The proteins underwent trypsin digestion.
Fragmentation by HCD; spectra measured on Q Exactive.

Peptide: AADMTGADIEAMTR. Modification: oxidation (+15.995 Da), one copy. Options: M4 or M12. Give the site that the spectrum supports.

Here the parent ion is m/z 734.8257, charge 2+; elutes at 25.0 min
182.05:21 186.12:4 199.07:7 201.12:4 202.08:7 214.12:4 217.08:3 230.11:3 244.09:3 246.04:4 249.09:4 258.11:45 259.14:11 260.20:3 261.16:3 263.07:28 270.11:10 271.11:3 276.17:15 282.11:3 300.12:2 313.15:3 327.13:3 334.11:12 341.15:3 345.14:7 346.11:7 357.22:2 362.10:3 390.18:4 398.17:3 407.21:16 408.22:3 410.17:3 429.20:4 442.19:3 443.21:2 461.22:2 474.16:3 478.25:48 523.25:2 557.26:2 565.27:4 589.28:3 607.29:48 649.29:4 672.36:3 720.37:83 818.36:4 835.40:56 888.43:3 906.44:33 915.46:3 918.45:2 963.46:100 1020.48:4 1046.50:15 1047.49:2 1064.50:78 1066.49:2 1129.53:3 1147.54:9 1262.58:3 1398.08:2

The answer is M4, corresponding to AADM[Oxidation]TGADIEAMTR. y6 at 720.37, y9 at 963.46 and y10 at 1064.50 can be explained by M4 but not by M12.

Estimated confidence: high, 99%
Ions assigned: 276.17 (y2), 407.21 (y3), 478.25 (y4), 607.29 (y5), 720.37 (y6), 835.40 (y7), 906.44 (y8), 963.46 (y9), 1064.50 (y10), 258.11 (b3), 259.14 (y2-17), 390.18 (y3-17), 461.22 (y4-17), 589.28 (y5-18), 888.43 (y8-18), 1046.50 (y10-18), 1047.49 (y10-17), 1147.54 (y11-64), 1262.58 (y12-64), 341.15 (b4-64), 442.19 (b5-64), 230.11 (a3), 244.09 (internal GAD), 249.09 (internal M[Oxidation]T), 263.07 (internal DM[Oxidation]), 334.11 (internal ADM[Oxidation]), 345.14 (internal TGAD), 429.20 (internal ADIE)